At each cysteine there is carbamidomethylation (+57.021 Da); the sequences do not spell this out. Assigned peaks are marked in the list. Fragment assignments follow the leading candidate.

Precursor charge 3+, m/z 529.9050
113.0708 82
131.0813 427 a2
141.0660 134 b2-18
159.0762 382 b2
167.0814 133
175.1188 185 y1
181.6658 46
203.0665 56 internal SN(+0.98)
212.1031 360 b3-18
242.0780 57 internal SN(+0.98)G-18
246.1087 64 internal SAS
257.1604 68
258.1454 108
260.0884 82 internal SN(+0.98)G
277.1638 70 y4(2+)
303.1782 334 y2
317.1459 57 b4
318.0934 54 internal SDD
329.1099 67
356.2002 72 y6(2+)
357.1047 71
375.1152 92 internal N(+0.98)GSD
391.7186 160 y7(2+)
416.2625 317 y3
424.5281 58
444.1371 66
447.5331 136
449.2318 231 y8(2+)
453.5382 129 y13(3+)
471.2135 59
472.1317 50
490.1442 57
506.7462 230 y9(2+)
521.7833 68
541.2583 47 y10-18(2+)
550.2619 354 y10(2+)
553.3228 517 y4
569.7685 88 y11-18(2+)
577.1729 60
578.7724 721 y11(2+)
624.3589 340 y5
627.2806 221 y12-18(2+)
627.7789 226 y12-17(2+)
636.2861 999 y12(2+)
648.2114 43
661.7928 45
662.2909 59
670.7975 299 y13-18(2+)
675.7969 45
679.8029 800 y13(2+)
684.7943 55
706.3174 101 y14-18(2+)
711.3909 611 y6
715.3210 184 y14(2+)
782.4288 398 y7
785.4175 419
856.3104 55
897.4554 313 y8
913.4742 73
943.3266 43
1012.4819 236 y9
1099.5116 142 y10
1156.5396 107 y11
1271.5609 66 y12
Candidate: ASASN(+0.98)GSDDASAHIQR
Estimated probability: 99%
Elemental formula: C61H98N22O28
Theoretical neutral mass: 1586.6921 Da
Mass error: +0.7 ppm
Matched intensity: 84%
Protein: Carboxylesterase Culp1 (cut7, P9WP43)
Protein positions: 87-102
Residues whose order the peaks leave open: A1-S2

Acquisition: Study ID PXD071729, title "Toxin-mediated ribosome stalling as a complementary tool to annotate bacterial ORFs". The sample was obtained from Mycobacterium tuberculosis H37Rv. Digestion protease: trypsin. Spectra from Orbitrap Eclipse.